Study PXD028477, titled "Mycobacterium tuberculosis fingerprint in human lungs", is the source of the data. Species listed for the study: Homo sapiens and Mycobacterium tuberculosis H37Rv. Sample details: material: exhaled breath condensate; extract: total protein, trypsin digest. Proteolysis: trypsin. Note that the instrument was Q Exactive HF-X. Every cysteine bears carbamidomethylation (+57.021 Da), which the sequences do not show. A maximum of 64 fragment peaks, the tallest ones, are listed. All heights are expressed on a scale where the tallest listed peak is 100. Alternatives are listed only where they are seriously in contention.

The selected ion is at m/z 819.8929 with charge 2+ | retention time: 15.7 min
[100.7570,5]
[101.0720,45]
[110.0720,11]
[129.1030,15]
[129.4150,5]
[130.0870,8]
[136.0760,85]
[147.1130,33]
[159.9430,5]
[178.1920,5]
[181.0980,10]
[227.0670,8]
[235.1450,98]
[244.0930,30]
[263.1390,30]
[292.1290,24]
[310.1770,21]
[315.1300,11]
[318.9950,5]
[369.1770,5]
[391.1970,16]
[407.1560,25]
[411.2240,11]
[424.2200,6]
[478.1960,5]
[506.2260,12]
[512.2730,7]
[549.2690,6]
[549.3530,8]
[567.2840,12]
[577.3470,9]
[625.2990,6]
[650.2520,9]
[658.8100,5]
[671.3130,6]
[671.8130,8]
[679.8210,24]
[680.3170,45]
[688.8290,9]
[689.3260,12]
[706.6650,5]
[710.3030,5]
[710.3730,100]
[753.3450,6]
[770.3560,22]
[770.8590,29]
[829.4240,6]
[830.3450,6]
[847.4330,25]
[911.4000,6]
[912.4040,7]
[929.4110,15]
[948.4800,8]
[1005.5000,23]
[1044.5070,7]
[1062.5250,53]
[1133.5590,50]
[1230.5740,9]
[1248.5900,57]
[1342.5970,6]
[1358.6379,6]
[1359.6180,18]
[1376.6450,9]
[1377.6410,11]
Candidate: VYQN[Deamidated]AGGTHPTTTYK
Match confidence: 99%
Chemical formula: C72H107N19O25
Share of listed intensity explained: 88%
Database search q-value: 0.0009
From protein: Immunogenic protein MPT64 (mpt64, P9WIN9)
Assignments:
[100.7570,5] <unassigned>
[101.0720,45] <Q immonium>
[110.0720,11] <H immonium>
[129.1030,15] <y1-H2O>
[129.4150,5] <unassigned>
[130.0870,8] <y1-NH3>
[136.0760,85] <Y immonium>
[147.1130,33] <y1>
[159.9430,5] <unassigned>
[178.1920,5] <unassigned>
[181.0980,10] <unassigned>
[227.0670,8] <unassigned>
[235.1450,98] <a2>
[244.0930,30] <int. QN[Deamidated]>
[263.1390,30] <b2>
[292.1290,24] <int. YQ>
[310.1770,21] <y2>
[315.1300,11] <int. QN[Deamidated]A>
[318.9950,5] <unassigned>
[369.1770,5] <unassigned>
[391.1970,16] <b3>
[407.1560,25] <int. YQN[Deamidated]>
[411.2240,11] <y3>
[424.2200,6] <y7++>
[478.1960,5] <int. YQN[Deamidated]A>
[506.2260,12] <b4>
[512.2730,7] <y4>
[549.2690,6] <unassigned>
[549.3530,8] <unassigned>
[567.2840,12] <y11++>
[577.3470,9] <unassigned>
[625.2990,6] <unassigned>
[650.2520,9] <unassigned>
[658.8100,5] <unassigned>
[671.3130,6] <unassigned>
[671.8130,8] <unassigned>
[679.8210,24] <y13-H2O++>
[680.3170,45] <y13-NH3++>
[688.8290,9] <y13++>
[689.3260,12] <y13++ iso1>
[706.6650,5] <unassigned>
[710.3030,5] <unassigned>
[710.3730,100] <y6>
[753.3450,6] <unassigned>
[770.3560,22] <y14++>
[770.8590,29] <y14++ iso1>
[829.4240,6] <y7-H2O>
[830.3450,6] <unassigned>
[847.4330,25] <y7>
[911.4000,6] <b9-H2O>
[912.4040,7] <unassigned>
[929.4110,15] <b9>
[948.4800,8] <y8>
[1005.5000,23] <y9>
[1044.5070,7] <y10-H2O>
[1062.5250,53] <y10>
[1133.5590,50] <y11>
[1230.5740,9] <y12-H2O>
[1248.5900,57] <y12>
[1342.5970,6] <unassigned>
[1358.6379,6] <y13-H2O>
[1359.6180,18] <y13-NH3>
[1376.6450,9] <y13>
[1377.6410,11] <y13 iso1>